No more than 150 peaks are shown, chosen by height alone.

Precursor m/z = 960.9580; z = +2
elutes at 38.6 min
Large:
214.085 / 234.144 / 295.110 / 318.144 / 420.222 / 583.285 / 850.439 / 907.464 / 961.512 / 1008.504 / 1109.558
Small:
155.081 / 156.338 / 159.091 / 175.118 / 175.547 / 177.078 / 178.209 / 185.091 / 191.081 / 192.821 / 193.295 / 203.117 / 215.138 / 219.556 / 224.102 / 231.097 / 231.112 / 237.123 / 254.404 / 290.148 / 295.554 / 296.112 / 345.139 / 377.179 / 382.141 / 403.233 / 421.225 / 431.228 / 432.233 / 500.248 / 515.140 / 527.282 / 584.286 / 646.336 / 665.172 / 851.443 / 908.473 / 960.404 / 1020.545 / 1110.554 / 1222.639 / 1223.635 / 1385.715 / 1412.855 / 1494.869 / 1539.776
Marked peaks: [(234.14, "y2"), (420.22, "y3"), (583.29, "y4"), (850.44, "y7"), (907.46, "y8"), (1008.50, "y9"), (1109.56, "y10"), (1222.64, "y11"), (1385.72, "y12"), (1539.78, "y14"), (295.11, "b2"), (382.14, "b3"), (231.11, "b2-CH4SO"), (318.14, "b3-CH4SO"), (155.08, "int. PG"), (185.09, "int. SP"), (215.14, "int. LT"), (431.23, "int. PGYL"), (159.09, "imm W"), (296.11, "b2 iso1"), (421.23, "y3 iso1"), (432.23, "int. PGYL iso1"), (584.29, "y4 iso1"), (851.44, "y7 iso1"), (908.47, "y8 iso1"), (1110.55, "y10 iso1"), (1223.64, "y11 iso1")]
Ranked matches:
* FM[Oxidation]SPGYLTTGPGIYWSK (prob. 99%)
Modifications: oxidation on M2
Theoretical neutral mass: 1919.9128 Da
Error: -5.9 ppm
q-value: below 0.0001
Taxon: Flavobacterium johnsoniae
Observed mass: 1919.901 Da
Stretches of unproven order: F1-M2, P4-G5, P11-I13, S16-K17

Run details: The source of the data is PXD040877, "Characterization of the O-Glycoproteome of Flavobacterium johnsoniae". The sample material stems from Flavobacterium johnsoniae UW101. Sample conditions: strain: UW101; material: soluble fraction; extract: SDS-PAGE gel bands, trypsin digest. Enzymatic digestion was performed using trypsin. Instrument for these spectra: Orbitrap Fusion Lumos.